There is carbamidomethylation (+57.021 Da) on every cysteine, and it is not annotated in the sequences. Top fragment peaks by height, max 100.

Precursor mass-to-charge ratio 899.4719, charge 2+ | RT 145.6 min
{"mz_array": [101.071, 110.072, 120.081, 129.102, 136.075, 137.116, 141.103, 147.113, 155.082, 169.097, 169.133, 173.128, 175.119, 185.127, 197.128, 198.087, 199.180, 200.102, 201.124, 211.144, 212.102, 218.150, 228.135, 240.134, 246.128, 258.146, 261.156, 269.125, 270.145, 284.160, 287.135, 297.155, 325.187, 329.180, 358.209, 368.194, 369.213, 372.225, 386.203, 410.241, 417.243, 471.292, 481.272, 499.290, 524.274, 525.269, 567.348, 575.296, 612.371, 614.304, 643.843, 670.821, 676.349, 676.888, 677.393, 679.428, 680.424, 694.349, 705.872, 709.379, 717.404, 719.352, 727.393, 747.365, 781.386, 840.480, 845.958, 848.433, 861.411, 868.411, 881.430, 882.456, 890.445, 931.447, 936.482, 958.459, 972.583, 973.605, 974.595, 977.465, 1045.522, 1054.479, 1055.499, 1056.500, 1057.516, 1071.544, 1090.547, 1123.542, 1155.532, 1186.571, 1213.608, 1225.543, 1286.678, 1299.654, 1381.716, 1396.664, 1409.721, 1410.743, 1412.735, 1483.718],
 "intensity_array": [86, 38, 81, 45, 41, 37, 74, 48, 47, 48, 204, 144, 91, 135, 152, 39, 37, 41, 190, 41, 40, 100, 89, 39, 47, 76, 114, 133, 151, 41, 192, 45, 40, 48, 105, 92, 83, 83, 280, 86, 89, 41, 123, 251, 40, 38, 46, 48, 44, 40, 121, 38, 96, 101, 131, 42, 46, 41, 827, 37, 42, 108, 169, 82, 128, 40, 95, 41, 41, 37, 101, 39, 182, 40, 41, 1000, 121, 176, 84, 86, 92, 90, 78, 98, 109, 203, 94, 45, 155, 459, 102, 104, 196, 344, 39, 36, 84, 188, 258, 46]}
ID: GASAVLLDLPNSGGEAQAK
ID confidence: almost certain, 99%
PTMs: none
Molecular formula: C76H128N22O28
Calculated monoisotopic mass: 1796.9268 Da
Precursor error: +1.3 ppm
Source protein: 3-hydroxyacyl-CoA dehydrogenase type-2 (HSD17B10, Q99714)
Residues: 34-52
Protein's organism: Homo sapiens
Residues whose order the peaks leave open: G1-A4, S12-E15, A16-Q17
Assigned peaks:
147.113 → y1
218.150 → y2
417.243 → y4
747.365 → y8
861.411 → y9
958.459 → y10
1071.544 → y11
1186.571 → y12
1299.654 → y13
1412.735 → y14
287.135 → b4
386.203 → b5
499.290 → b6
612.371 → b7
727.393 → b8
840.480 → b9
129.102 → y1-H2O
201.124 → y2-NH3
329.180 → y3-NH3
198.087 → b3-H2O
269.125 → b4-H2O
368.194 → b5-H2O
481.272 → b6-H2O
709.379 → b8-H2O
101.071 → a2
358.209 → a5
471.292 → a6
240.134 → SAV-H2O internal
258.146 → SAV internal
325.187 → LPN internal

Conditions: The sample originates from Homo sapiens. Fragmentation: HCD.